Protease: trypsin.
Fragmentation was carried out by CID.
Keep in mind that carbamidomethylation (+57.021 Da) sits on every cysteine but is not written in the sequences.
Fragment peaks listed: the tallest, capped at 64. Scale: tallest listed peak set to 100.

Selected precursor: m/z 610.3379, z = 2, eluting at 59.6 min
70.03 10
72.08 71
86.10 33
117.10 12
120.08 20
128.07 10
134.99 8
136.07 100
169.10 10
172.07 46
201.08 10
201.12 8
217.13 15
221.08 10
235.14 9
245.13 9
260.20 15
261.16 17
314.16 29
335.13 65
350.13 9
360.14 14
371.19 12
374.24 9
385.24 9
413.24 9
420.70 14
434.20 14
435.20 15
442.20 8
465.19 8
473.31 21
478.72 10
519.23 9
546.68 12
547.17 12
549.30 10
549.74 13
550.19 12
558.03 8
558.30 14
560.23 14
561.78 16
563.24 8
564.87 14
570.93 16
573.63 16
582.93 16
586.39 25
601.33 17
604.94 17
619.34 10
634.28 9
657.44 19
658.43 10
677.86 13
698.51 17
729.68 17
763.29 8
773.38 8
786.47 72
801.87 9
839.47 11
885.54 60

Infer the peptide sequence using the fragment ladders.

The 2+ precursor at m/z 610.3379 corresponds to a neutral mass of 1218.661 Da.

The y ladder begins at 19.018 (water plus a proton) and is read from the C-terminus:
y2 261.16: +242.14 = a gap that may be E + L/I, or K + N (this step gives no order)
y3 374.24: +113.08 = L/I
y4 473.31: +99.07 = V
y5 586.39: +113.08 = L/I
y6 657.44: +71.05 = A
y7 786.47: +129.03 = E
y8 885.54: +99.07 = V
Taking the last y ion from MH+ leaves 334.13 = a stretch of undetermined residues

b ions read from the N-terminal end; the starting point is a proton (1.007):
b2 172.07: +171.06 = a gap that may be G + N (this step gives no order)
b3 335.13: +163.06 = Y
b4 434.20: +99.07 = V
b5 563.24: +129.04 = E
b6 634.28: +71.04 = A

That gives {171.06}YVEALVL{242.14}; these steps do not settle the rest. Mass does not tell L from I, so L stands for either.

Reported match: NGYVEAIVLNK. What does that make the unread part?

171.06: NG, 171.064 by calculation
242.14: NK, 242.138 by calculation
Total: 1218.661 Da calculated, 1218.661 Da from the precursor.

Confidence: very high, 99%
Annotated peaks: 136.07 immonium Y, 786.47 y7, 72.08 immonium V, 335.13 b3, 885.54 y8, 172.07 b2, 86.10 immonium L/I, 586.39 y5, 473.31 y4, 657.44 y6, 601.33 p-H2O++, 261.16 y2, 434.20 b4, 374.24 y3, 413.24 internal-VEAI, 634.28 b6, 563.24 b5